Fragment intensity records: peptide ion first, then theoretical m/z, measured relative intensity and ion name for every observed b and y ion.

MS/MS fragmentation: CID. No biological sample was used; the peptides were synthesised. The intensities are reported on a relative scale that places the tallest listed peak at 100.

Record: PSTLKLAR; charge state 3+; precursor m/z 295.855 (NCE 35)
- 175.119 <7> y1+
- 180.124 <30> y3++
- 185.092 <6> b2+
- 244.171 <7> y4++
- 246.156 <59> y2+
- 264.163 <5> b5++
- 286.140 <15> b3+
- 300.713 <3> y5++
- 320.705 <14> b6++
- 351.237 <21> y6++
- 356.224 <2> b7++
- 359.240 <82> y3+
- 394.753 <100> y7++
- 399.224 <19> b4+
- 487.335 <7> y4+
- 527.319 <7> b5+

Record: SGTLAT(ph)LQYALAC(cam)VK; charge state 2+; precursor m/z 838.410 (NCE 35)
- 246.181 <2> y2+
- 359.193 <7> b4+
- 406.212 <20> y3+
- 412.720 <5> y7++
- 430.230 <5> b5+
- 476.750 <3> y8++
- 477.249 <48> y4+
- 590.333 <33> y5+
- 611.244 <3> b6+
- 659.317 <3> y11++
- 661.370 <34> y6+
- 724.328 <11> b7+
- 766.383 <18> y13++
- 794.894 <7> y14++
- 824.433 <64> y7+
- 852.386 <2> b8+
- 952.492 <69> y8+
- 1015.450 <8> b9+
- 1065.576 <13> y9+
- 1086.487 <7> b10+
- 1199.571 <10> b11+
- 1246.590 <18> y10+
- 1270.608 <100> b12+
- 1317.627 <7> y11+
- 1430.711 <10> y12+
- 1529.707 <7> b14+

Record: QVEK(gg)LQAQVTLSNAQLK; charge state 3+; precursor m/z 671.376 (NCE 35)
- 228.134 <2> b2+
- 260.197 <4> y2+
- 357.177 <2> b3+
- 387.229 <1> y7++
- 388.255 <5> y3+
- 437.753 <6> y8++
- 456.251 <4> b7++
- 459.293 <7> y4+
- 487.287 <5> y9++
- 520.280 <7> b8++
- 551.317 <7> y10++
- 569.814 <15> b9++
- 573.336 <16> y5+
- 586.835 <6> y11++
- 599.315 <2> b4+
- 620.338 <7> b10++
- 650.865 <10> y12++
- 660.367 <100> y6+
- 707.407 <3> y13++
- 712.399 <12> b5+
- 720.396 <6> b12++
- 773.452 <25> y7+
- 777.418 <3> b13++
- 812.936 <4> b14++
- 828.476 <7> y14++
- 840.457 <5> b6+
- 874.499 <64> y8+
- 876.966 <6> b15++
- 892.997 <28> y15++
- 911.495 <3> b7+
- 933.508 <10> b16++
- 942.531 <2> y16++
- 973.568 <19> y9+
- 1101.626 <2> y10+
- 1172.663 <2> y11+

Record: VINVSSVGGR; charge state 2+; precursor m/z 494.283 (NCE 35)
- 175.119 <2> y1+
- 213.160 <20> b2+
- 232.140 <6> y2+
- 289.162 <16> y3+
- 327.203 <20> b3+
- 388.230 <22> y4+
- 426.271 <41> b4+
- 444.749 <5> y9++
- 475.262 <25> y5+
- 513.303 <11> b5+
- 562.294 <71> y6+
- 600.335 <6> b6+
- 661.363 <19> y7+
- 699.404 <7> b7+
- 756.425 <5> b8+
- 775.406 <100> y8+
- 813.446 <2> b9+
- 888.490 <2> y9+

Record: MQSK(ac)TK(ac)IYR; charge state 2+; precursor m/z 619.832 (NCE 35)
- 260.106 <21> b2+
- 338.182 <22> y2+
- 347.138 <4> b3+
- 451.266 <14> y3+
- 490.282 <7> y7++
- 517.244 <4> b4+
- 554.311 <7> y8++
- 722.420 <29> y5+
- 788.397 <4> b6+
- 892.525 <15> y6+
- 901.481 <9> b7+
- 979.557 <100> y7+
- 1064.544 <6> b8+
- 1107.616 <3> y8+

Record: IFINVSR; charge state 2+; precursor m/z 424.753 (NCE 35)
- 175.119 <1> y1+
- 261.160 <43> b2+
- 262.151 <13> y2+
- 294.677 <1> y5++
- 361.219 <4> y3+
- 368.211 <2> y6++
- 374.244 <7> b3+
- 475.262 <21> y4+
- 488.287 <2> b4+
- 587.355 <5> b5+
- 588.346 <100> y5+
- 735.415 <9> y6+

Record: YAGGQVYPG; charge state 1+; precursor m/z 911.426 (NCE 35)
- 477.209 <4> b5+
- 576.278 <16> b6+
- 677.325 <2> y7+
- 739.341 <100> b7+
- 836.394 <3> b8+

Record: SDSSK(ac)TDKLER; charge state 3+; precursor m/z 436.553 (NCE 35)
- 175.119 <4> y1+
- 203.066 <13> b2+
- 273.174 <1> y4++
- 290.098 <1> b3+
- 304.162 <1> y2+
- 330.687 <1> y5++
- 377.130 <44> b4+
- 381.211 <3> y6++
- 417.246 <2> y3+
- 466.264 <9> y7++
- 509.780 <10> y8++
- 545.341 <11> y4+
- 553.296 <100> y9++
- 610.810 <8> y10++

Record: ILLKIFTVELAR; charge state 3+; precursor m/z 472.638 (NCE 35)
- 175.119 <2> y1+
- 227.175 <20> b2+
- 246.156 <20> y2+
- 294.179 <5> y5++
- 340.259 <8> b3+
- 344.703 <2> y6++
- 359.240 <16> y3+
- 415.281 <3> b7++
- 464.815 <7> b8++
- 488.283 <35> y4+
- 529.336 <9> b9++
- 538.827 <6> y9++
- 581.438 <2> b5+
- 585.878 <1> b10++
- 587.351 <8> y5+
- 595.369 <100> y10++
- 651.911 <17> y11++
- 688.399 <2> y6+
- 728.507 <2> b6+
- 829.555 <8> b7+
- 928.623 <3> b8+
- 948.551 <2> y8+
- 1057.666 <1> b9+

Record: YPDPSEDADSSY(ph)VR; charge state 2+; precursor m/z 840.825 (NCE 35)
- 261.123 <3> b2+
- 274.187 <3> y2+
- 376.150 <34> b3+
- 439.176 <1> y7++
- 473.203 <2> b4+
- 496.690 <1> y8++
- 517.217 <8> y3+
- 560.235 <7> b5+
- 561.211 <2> y9++
- 604.249 <15> y4+
- 604.727 <3> y10++
- 653.253 <65> y11++
- 689.278 <15> b6+
- 691.281 <92> y5+
- 710.767 <14> y12++
- 759.293 <48> y13++
- 804.305 <56> b7+
- 806.308 <42> y6+
- 875.342 <7> b8+
- 877.345 <68> y7+
- 990.369 <56> b9+
- 992.372 <45> y8+
- 1077.401 <4> b10+
- 1121.415 <13> y9+
- 1164.433 <3> b11+
- 1208.447 <22> y10+
- 1305.500 <100> y11+
- 1407.462 <4> b12+
- 1420.526 <18> y12+
- 1506.531 <7> b13+
- 1517.579 <1> y13+

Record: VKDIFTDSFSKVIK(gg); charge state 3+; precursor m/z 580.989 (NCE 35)
- 228.171 <6> b2+
- 228.644 <1> b4++
- 261.156 <51> y1+
- 343.198 <2> b3+
- 344.721 <3> y5++
- 352.703 <1> b6++
- 374.240 <19> y2+
- 410.216 <6> b7++
- 418.255 <4> y6++
- 453.732 <6> b8++
- 456.282 <6> b4+
- 461.771 <9> y7++
- 473.308 <16> y3+
- 519.285 <4> y8++
- 527.266 <4> b9++
- 569.809 <7> y9++
- 570.782 <3> b10++
- 601.403 <11> y4+
- 603.350 <5> b5+
- 634.830 <14> b11++
- 643.343 <11> y10++
- 684.364 <38> b12++
- 688.435 <39> y5+
- 699.885 <11> y11++
- 704.398 <4> b6+
- 740.906 <100> b13++
- 757.398 <32> y12++
- 819.425 <10> b7+
- 821.446 <3> y13++
- 835.504 <9> y6+
- 906.457 <7> b8+
- 922.536 <5> y7+
- 1037.563 <2> y8+
- 1053.525 <2> b9+
- 1140.557 <2> b10+

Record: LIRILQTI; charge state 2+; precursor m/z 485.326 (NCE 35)
- 227.175 <7> b2+
- 233.150 <58> y2+
- 361.208 <26> y3+
- 369.255 <5> b6++
- 372.242 <4> y6++
- 383.277 <23> b3+
- 419.779 <66> b7++
- 428.784 <12> y7++
- 474.292 <4> y4+
- 496.361 <8> b4+
- 587.376 <15> y5+
- 609.445 <49> b5+
- 737.503 <100> b6+
- 743.477 <22> y6+
- 838.551 <22> b7+
- 856.561 <3> y7+